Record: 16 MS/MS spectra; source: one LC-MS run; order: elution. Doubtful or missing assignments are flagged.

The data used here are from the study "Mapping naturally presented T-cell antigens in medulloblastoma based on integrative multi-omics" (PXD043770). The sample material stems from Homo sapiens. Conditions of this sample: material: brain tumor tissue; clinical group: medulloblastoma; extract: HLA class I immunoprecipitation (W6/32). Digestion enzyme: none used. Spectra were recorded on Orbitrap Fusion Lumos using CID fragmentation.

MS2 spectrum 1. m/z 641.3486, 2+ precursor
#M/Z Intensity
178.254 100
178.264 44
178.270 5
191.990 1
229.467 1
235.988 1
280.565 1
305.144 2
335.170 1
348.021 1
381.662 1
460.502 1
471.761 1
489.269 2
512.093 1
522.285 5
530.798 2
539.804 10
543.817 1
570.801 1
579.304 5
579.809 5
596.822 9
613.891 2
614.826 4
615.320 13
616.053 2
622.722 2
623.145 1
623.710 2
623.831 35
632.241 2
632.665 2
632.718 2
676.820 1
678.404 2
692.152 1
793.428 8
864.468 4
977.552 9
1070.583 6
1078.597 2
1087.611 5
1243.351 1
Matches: {"GHGKKVADALTNA": "98%"}
Peak assignments: y3+ = 305.14, y5+ = 489.27, b11-H2O++ = 530.80, b11++ = 539.80, b12++ = 596.82, b7+ = 678.40, b8+ = 793.43, b9+ = 864.47, b10+ = 977.55, y11-NH3+ = 1070.58, b11+ = 1078.60, y11+ = 1087.61

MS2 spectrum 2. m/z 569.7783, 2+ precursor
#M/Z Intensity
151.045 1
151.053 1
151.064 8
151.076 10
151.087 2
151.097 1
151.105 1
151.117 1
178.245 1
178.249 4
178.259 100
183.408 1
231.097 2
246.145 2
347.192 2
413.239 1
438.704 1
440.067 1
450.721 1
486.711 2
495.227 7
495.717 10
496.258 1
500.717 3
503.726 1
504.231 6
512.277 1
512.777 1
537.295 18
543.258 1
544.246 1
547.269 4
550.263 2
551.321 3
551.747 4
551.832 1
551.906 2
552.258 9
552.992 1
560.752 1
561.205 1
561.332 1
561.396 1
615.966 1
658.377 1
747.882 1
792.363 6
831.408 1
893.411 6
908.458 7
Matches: {"TEYRNQTNL": "99%"}
Peak assignments: b2+ = 231.10, y2+ = 246.15, y3+ = 347.19, b8-H2O++ = 495.23, b8-NH3++ = 495.72, b8++ = 504.23, b4+ = 550.26, b6+ = 792.36, b7+ = 893.41, y7+ = 908.46

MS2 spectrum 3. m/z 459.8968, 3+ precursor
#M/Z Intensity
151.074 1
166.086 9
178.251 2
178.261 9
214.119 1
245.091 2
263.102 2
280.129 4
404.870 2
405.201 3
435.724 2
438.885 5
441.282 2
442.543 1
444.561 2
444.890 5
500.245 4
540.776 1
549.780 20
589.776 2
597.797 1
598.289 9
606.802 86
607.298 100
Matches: {"LDRNKDQEVNF": "90%"}
Peak assignments: y1+ = 166.09, VN internal = 214.12, y2-NH3+ = 263.10, y2+ = 280.13, b7++ = 435.72, b8++ = 500.25, b9-H2O++ = 540.78, b9++ = 549.78, b10-H2O++ = 597.80, b10-NH3++ = 598.29, b10++ = 606.80, b10++ iso1 = 607.30

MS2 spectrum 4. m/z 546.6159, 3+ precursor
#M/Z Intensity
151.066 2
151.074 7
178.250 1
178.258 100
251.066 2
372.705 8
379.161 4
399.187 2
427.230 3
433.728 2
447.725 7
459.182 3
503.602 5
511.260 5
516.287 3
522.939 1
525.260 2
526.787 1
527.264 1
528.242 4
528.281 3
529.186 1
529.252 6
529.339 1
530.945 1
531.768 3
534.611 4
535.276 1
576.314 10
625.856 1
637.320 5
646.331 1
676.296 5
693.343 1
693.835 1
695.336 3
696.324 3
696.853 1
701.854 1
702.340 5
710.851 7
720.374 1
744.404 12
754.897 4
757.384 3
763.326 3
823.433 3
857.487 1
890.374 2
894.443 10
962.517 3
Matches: {"(+42.01)-SSGNAKIGHPAPNFKA": "95%"}
Peak assignments: y7++ = 372.71, b9++ = 447.73, b5+ = 459.18, y15+++ = 503.60, PAPNF internal = 527.26, b11++ = 531.77, y5+ = 576.31, y12++ = 625.86, b13++ = 637.32, b14-H2O++ = 701.85, b14-NH3++ = 702.34, b14++ = 710.85, y7+ = 744.40, y15++ = 754.90, b8+ = 757.38, b9+ = 894.44

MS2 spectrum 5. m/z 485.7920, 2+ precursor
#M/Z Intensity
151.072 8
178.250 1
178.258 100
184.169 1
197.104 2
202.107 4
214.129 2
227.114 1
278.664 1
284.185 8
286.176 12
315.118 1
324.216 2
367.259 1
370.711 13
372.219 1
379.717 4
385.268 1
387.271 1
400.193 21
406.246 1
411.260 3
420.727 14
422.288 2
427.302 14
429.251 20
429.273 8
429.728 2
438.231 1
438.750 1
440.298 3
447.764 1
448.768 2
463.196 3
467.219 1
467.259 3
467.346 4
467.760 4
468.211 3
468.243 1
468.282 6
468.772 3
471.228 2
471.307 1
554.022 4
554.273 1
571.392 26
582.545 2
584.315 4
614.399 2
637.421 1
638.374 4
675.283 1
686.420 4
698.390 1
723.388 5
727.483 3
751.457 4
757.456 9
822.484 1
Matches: {"GRADALRVL": "95%"}
Peak assignments: b2-NH3+ = 197.10, b2+ = 214.13, b5-H2O++ = 227.11, b7++ = 370.71, y3+ = 387.27, b4+ = 400.19, ALRV internal = 440.30, y8-NH3++ = 448.77, b5+ = 471.23, y5+ = 571.39, b6+ = 584.32, y6+ = 686.42, b7-NH3+ = 723.39, y7+ = 757.46

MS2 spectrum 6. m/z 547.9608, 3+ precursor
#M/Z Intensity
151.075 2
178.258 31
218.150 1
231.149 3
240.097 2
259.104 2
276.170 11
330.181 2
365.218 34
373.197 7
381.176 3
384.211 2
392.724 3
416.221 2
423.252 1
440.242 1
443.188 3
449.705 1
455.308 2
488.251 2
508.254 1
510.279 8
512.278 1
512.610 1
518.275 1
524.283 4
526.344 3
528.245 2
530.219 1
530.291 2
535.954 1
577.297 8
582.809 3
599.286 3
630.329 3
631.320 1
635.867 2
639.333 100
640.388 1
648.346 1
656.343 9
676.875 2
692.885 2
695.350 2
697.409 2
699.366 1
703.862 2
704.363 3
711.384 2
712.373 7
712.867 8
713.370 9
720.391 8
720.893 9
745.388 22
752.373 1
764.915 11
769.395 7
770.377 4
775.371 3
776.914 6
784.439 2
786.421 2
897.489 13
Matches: {"(+42.01)-ASGNARIGKPAPDFKA": "99%"}
Peak assignments: y2+ = 218.15, b3-H2O+ = 240.10, SGN internal = 259.10, FK internal = 276.17, y3+ = 365.22, y7++ = 373.20, PAPD internal = 381.18, b9-H2O++ = 440.24, b5+ = 443.19, RIGK internal = 455.31, PDFK internal = 488.25, y15+++ = 510.28, b11-H2O++ = 524.28, PAPDF internal = 528.25, y5+ = 577.30, b6+ = 599.29, y6-H2O+ = 630.33, y12++ = 635.87, b13++ = 639.33, PAPDFK internal = 656.34, y13++ = 692.89, b7-NH3+ = 695.35, b14-H2O++ = 703.86, b14-H2O++ iso1 = 704.36, b7+ = 712.37, b14++ = 712.87, b14++ iso1 = 713.37, y7+ = 745.39, b8-NH3+ = 752.37, y15++ = 764.92, b8+ = 769.40, b15++ = 776.91, b9+ = 897.49

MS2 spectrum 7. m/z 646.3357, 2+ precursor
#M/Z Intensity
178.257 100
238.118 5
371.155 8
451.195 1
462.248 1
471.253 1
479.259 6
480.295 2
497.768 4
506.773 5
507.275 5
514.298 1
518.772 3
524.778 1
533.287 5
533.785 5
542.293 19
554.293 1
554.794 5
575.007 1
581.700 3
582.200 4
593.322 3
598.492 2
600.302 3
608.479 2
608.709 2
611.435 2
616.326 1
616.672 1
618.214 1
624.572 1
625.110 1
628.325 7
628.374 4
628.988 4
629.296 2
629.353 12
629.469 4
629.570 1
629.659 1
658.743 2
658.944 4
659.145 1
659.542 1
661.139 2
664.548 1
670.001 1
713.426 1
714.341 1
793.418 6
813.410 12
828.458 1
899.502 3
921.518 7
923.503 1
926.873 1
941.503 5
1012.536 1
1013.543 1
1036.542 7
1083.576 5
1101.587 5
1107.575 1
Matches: unknown

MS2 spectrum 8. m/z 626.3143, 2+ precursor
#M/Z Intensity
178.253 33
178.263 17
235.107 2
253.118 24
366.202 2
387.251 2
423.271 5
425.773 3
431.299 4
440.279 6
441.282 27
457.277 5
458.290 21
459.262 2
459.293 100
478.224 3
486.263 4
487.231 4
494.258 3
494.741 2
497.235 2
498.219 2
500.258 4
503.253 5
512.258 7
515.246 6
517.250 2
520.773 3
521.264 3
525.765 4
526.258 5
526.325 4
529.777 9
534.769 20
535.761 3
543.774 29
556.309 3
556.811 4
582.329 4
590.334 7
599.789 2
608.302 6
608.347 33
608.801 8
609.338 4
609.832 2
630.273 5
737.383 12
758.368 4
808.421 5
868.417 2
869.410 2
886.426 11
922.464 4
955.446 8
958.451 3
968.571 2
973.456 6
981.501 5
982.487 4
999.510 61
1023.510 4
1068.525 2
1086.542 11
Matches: {"LDTNADKQLSF": "99%"}
Peak assignments: y2-H2O+ = 235.11, y2+ = 253.12, y3+ = 366.20, KQLS internal = 457.28, y4+ = 494.26, b5-H2O+ = 497.24, b5-NH3+ = 498.22, b9++ = 500.26, y9-H2O++ = 503.25, y9++ = 512.26, b5+ = 515.25, b10-H2O++ = 534.77, b10++ = 543.77, b6+ = 630.27, y6+ = 737.38, b7+ = 758.37, y7+ = 808.42, b8-H2O+ = 868.42, b8+ = 886.43, y8+ = 922.46, b9-H2O+ = 981.50, b9-NH3+ = 982.49, b9+ = 999.51, y9+ = 1023.51, b10-H2O+ = 1068.53, b10+ = 1086.54

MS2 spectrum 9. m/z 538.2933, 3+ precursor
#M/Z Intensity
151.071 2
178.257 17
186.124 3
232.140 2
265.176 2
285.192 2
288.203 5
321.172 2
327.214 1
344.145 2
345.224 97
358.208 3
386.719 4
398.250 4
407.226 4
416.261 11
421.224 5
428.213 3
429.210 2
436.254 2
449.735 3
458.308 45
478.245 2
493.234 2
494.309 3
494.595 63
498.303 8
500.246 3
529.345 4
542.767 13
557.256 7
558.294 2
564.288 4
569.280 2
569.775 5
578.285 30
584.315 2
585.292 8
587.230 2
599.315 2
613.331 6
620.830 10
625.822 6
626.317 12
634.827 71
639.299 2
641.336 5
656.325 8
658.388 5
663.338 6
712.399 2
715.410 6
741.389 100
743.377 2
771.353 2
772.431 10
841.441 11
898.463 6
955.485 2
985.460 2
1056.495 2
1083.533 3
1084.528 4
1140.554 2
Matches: {"GKVNVDEVGGEALGRL": "90%"}
Peak assignments: b2+ = 186.12, y5++ = 265.18, b3+ = 285.19, y2+ = 288.20, y3-H2O+ = 327.21, VDE internal = 344.15, y3+ = 345.22, y7++ = 358.21, y8++ = 386.72, ALGR internal = 398.25, b8++ = 421.22, VNVD internal = 428.21, y9++ = 436.25, b9++ = 449.74, y4+ = 458.31, b10++ = 478.25, b5+ = 498.30, y5+ = 529.35, b11++ = 542.77, b12-H2O++ = 569.28, b12-NH3++ = 569.78, b12++ = 578.29, b6+ = 613.33, b13-H2O++ = 625.82, b13-NH3++ = 626.32, b13++ = 634.83, y13-NH3++ = 656.33, y6+ = 658.39, b14++ = 663.34, y7+ = 715.41, b15++ = 741.39, y8+ = 772.43, b8+ = 841.44, b9+ = 898.46, b10+ = 955.49, b11+ = 1084.53

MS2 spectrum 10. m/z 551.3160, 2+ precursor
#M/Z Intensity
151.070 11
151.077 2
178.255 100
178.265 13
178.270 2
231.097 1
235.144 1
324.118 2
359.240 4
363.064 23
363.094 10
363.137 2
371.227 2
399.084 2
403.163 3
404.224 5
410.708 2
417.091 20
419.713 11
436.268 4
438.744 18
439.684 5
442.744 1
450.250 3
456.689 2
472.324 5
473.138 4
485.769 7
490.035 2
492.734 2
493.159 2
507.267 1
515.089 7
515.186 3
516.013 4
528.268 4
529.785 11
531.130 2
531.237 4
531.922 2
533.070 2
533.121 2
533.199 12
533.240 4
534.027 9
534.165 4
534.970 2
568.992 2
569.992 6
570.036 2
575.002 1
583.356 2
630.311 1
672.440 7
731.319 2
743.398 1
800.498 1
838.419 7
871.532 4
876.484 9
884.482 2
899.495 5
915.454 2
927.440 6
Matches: {"TEAQSLLRAL": "90%"}
Peak assignments: b2+ = 231.10, y3+ = 359.24, y8++ = 436.27, b8++ = 450.25, y4+ = 472.32, b9++ = 485.77, b6+ = 630.31, y6+ = 672.44, b7+ = 743.40, y7+ = 800.50, y8+ = 871.53, b8+ = 899.50

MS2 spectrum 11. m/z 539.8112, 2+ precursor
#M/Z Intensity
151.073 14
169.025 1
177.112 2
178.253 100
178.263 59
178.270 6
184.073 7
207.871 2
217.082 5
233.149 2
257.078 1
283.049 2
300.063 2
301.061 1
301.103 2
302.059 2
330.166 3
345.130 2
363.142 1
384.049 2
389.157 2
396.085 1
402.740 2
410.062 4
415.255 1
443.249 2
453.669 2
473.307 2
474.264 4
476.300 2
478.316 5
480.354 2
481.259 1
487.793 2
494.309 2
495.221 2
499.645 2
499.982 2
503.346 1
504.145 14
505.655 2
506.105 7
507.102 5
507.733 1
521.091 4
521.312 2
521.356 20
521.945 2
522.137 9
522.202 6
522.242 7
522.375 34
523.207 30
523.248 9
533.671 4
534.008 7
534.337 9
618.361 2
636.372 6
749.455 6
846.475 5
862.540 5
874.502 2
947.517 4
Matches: {"SEILKQFTL": "90%"}
Peak assignments: b2+ = 217.08, y2+ = 233.15, b3+ = 330.17, a4+ = 415.26, b4+ = 443.25, b8++ = 474.26, y5-H2O+ = 618.36, y5+ = 636.37, y6+ = 749.46, b7+ = 846.48, y7+ = 862.54, b8+ = 947.52

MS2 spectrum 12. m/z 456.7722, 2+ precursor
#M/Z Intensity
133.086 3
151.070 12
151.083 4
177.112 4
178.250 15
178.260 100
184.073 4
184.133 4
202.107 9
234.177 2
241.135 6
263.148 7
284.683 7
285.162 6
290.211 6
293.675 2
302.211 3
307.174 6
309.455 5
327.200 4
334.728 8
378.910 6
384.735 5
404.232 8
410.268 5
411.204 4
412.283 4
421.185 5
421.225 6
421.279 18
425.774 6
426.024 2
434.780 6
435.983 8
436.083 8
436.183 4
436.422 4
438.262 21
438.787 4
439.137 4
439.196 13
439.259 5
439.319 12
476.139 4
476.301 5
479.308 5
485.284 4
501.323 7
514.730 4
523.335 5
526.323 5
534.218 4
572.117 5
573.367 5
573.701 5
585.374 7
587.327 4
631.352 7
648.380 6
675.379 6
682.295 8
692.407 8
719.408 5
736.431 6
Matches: no reliable match

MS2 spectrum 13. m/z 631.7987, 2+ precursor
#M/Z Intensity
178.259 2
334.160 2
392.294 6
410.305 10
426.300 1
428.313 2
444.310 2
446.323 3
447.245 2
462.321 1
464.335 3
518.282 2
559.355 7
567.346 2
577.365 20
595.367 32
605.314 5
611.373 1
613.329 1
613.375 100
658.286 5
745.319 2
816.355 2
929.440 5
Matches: {"DM(+15.99)PNALSALSDL": "90%"}
Peak assignments: y3+ = 334.16, y4+ = 447.25, y5+ = 518.28, y6+ = 605.31, b6+ = 658.29, b7+ = 745.32, b8+ = 816.36, b9+ = 929.44

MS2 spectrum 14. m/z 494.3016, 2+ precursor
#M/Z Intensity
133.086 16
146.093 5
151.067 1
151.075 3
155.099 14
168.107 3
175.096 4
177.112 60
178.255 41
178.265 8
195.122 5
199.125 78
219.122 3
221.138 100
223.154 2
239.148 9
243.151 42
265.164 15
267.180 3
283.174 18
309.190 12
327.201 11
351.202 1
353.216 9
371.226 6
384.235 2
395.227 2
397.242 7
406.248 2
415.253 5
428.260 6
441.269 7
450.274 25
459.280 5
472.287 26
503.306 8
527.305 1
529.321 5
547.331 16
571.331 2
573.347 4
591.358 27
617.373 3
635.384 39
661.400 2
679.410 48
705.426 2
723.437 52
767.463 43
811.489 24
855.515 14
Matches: not identified

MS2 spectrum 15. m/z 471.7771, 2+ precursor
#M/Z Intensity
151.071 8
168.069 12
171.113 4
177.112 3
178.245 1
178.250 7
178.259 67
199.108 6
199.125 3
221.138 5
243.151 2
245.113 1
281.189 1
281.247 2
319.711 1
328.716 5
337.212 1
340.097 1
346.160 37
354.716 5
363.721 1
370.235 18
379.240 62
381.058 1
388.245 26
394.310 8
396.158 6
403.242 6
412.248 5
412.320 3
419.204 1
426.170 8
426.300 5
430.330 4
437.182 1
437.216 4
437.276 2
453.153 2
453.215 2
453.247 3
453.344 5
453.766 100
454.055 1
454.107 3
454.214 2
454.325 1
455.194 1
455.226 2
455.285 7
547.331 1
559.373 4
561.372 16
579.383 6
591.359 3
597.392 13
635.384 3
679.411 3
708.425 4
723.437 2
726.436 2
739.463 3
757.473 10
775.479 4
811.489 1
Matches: no peptide assigned

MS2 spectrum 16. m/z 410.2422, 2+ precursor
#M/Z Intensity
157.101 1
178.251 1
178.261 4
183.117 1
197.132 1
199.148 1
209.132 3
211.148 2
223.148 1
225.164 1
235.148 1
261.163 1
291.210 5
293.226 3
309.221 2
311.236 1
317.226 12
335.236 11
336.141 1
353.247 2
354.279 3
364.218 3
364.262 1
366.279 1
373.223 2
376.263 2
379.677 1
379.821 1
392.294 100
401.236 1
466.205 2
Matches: unidentified